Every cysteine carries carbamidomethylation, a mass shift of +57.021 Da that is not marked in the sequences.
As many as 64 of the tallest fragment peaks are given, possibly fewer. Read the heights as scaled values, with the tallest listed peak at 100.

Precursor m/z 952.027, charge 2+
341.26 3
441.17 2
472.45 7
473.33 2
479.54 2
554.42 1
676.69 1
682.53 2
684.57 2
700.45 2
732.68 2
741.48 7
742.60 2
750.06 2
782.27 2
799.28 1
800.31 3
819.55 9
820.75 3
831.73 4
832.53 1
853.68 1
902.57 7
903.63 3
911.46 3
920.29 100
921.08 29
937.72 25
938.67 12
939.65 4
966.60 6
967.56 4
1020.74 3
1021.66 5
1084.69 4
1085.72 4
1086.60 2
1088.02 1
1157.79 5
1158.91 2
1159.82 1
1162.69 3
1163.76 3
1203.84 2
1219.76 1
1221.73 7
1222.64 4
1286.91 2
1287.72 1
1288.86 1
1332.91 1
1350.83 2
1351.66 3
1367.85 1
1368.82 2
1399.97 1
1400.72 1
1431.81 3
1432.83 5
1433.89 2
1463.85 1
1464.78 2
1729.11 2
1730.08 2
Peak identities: 341.26 (b3) | 472.45 (y4) | 473.33 (y4 isotope) | 682.53 (b6) | 741.48 (y7) | 742.60 (y7 isotope) | 782.27 (y14++) | 819.55 (b7) | 831.73 (y15++) | 937.72 (y9) | 938.67 (y9 isotope) | 966.60 (b8) | 967.56 (b8 isotope) | 1084.69 (y10) | 1162.69 (b10) | 1219.76 (b11) | 1221.73 (y11) | 1222.64 (y11 isotope) | 1431.81 (b13)
Candidates, best first:
  LQVVLEHM(+15.99)PVGPDAILR, probability 0.99
Cleavages seen: 8 of 16
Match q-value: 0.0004
From protein: Large proline-rich protein BAG6 (BAG6, P46379)
Taxon: Homo sapiens
Observed mass: 1902.039 Da

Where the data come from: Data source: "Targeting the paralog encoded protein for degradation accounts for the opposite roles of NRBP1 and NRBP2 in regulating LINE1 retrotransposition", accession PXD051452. Derived from Homo sapiens. Recorded for this sample: strain: MCF-7; material: cells; extract: immunoprecipitate, in-gel trypsin digest. Protease: trypsin. Fragments were measured at unit resolution, so match them within 0.5 m/z.